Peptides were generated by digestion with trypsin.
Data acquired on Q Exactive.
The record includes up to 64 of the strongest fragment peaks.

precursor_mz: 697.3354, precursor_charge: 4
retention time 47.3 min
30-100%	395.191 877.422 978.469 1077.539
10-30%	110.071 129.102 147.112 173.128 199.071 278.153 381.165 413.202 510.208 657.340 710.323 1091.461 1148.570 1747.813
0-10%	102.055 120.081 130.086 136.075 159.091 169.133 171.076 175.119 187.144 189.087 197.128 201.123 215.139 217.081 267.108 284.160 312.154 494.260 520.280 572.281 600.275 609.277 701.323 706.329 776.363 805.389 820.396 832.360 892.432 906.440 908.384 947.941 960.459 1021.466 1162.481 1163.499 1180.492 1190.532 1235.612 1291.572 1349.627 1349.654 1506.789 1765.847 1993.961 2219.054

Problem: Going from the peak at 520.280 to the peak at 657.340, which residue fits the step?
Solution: The difference is 137.060, which corresponds to histidine (H), residue mass 137.059.

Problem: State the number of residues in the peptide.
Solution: It has 26 residues.

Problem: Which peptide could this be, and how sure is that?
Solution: ESITVGWHEPVSN(+0.98)GGSAVTGYHLEMK - 0.85 / ESITVGWHEPVSNGGSAVTGYHLEMK selected as M+1 - 0.05
The extra dalton could be deamidation or an isotope peak.

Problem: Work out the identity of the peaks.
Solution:
978.469 → y8
877.422 → y7
1077.539 → y9
413.202 → b4-H2O
1747.813 → y17
510.208 → int(GWHE)
173.128 → int(SI-CO)
1148.570 → y10
110.071 → immonium H
657.340 → y5
129.102 → y1-H2O
199.071 → b2-H2O
278.153 → y2
147.112 → y1
381.165 → int(GWH)
710.323 → b13-H2O 2+
312.154 → b3-H2O
284.160 → int(PVS)
136.075 → immonium Y
1021.466 → b9-H2O
520.280 → y4
820.396 → y6
217.081 → b2
201.123 → int(SI)
102.055 → a1
267.108 → int(HE)
1235.612 → b11
159.091 → immonium W
215.139 → int(IT)
169.133 → int(PV-CO)
197.128 → int(PV)
1349.654 → y13
189.087 → a2
130.086 → y1-NH3
776.363 → b15 2+
960.459 → y8-H2O
892.432 → b8-H2O
187.144 → int(IT-CO)